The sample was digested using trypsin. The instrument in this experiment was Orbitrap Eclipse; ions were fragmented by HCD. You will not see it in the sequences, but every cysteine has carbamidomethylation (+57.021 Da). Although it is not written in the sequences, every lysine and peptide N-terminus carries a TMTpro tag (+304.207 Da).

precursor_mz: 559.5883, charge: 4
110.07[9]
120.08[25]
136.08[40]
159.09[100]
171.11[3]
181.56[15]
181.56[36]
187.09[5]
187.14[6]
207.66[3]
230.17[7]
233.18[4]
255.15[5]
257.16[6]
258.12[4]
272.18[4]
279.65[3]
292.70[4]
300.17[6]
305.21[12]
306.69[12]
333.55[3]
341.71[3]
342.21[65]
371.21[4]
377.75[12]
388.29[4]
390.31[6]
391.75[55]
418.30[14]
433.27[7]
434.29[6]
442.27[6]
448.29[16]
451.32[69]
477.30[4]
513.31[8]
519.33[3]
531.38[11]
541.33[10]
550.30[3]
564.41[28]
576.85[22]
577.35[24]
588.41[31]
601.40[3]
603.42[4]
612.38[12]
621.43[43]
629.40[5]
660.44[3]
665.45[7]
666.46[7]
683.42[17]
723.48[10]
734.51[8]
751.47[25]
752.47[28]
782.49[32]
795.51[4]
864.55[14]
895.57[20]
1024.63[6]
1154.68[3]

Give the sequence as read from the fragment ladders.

Neutral precursor mass: 2234.324 Da, from m/z 559.5883 at charge 4+.

Beginning at water plus a proton (19.018), read the y ions from the C-terminus:
y1 451.32: +432.30 = K(+304.21)
y2 564.41: +113.09 = L/I
y3 621.43: +57.02 = G
y4 734.51: +113.08 = L/I
y? 1154.68: +420.17 = a gap (residues unknown)
Interval from the last y ion to the full peptide (MH+): 1080.65 = a gap (residues unknown)

Series: b; read from: N-terminus; start: a proton (1.007):
b1 442.27: +441.26 = H with the terminal +304.21
b2 513.31: +71.04 = A
b3 612.38: +99.07 = V
b4 683.42: +71.04 = A
b5 782.49: +99.07 = V
b6 895.57: +113.08 = L/I

Between the cleavages of b 895.57 and y 1154.68, by the precursor mass: 186.09 = W

Combined: HAVAVLW[420.17 Da]LGLK. These steps give only the mass of each gap. L is written for L/I.

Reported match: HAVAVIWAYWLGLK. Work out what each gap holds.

AYW accounts for the 420.17 gap (calc. 420.180).
Calculated mass 2234.323 Da; observed 2234.324 Da.

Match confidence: confident, 99%
Peak labels: 451.32 y1 | 564.41 y2 | 621.43 y3 | 734.51 y4 | 1154.68 y7 | 442.27 b1 | 513.31 b2 | 257.16 b2 2+ | 612.38 b3 | 306.69 b3 2+ | 683.42 b4 | 342.21 b4 2+ | 782.49 b5 | 391.75 b5 2+ | 895.57 b6 | 448.29 b6 2+ | 541.33 b7 2+ | 576.85 b8 2+ | 434.29 y1-NH3 | 603.42 y3-H2O | 171.11 int(AV) | 258.12 int(WA) | 272.18 int(IW-CO) | 300.17 int(IW) | 371.21 int(IWA) | 110.07 Imm-H | 136.08 Imm-Y | 159.09 Imm-W | 305.21 cleaved tag | 577.35 b8 2+ iso1